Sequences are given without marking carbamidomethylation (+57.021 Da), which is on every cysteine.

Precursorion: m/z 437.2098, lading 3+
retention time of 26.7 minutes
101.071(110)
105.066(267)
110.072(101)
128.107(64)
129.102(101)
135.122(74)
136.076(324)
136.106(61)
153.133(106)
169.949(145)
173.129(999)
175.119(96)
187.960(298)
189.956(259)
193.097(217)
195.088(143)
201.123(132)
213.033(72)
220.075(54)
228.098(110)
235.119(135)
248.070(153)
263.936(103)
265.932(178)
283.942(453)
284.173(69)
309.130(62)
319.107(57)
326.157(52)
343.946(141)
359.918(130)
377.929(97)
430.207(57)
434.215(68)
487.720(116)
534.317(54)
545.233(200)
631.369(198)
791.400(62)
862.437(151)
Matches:
* TVSCACPHLMK[Label:13C(6)] [99%]
Formula: C47[13C]6H90N16O16S3
Calculated mass: 1308.6084 Da
Error: -0.6 ppm
Matched intensity: 33%
Source protein: Prolow-density lipoprotein receptor-related protein 1 (Lrp1, Q91ZX7)
Organism: Mus musculus
Precursor neutral mass: 1308.608 Da
Fragment assignments: [(173.129, "a2"), (631.369, "y5"), (862.437, "y7"), (201.123, "b2"), (153.133, "y1"), (110.072, "Imm-H"), (135.122, "y1-H2O"), (284.173, "y2"), (791.400, "y6"), (136.106, "y1-NH3"), (319.107, "internal-SCA"), (534.317, "y4")]

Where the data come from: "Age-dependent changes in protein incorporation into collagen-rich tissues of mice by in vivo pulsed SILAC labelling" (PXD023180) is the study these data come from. In terms of species, the sample is from Mus musculus. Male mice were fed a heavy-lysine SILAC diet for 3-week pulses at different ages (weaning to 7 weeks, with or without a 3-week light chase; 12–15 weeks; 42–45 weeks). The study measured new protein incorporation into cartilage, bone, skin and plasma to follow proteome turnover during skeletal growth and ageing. Sample details: treatment: pulsed SILAC heavy lysine diet. Proteins were cut into peptides with trypsin. Precursor fragmentation: HCD.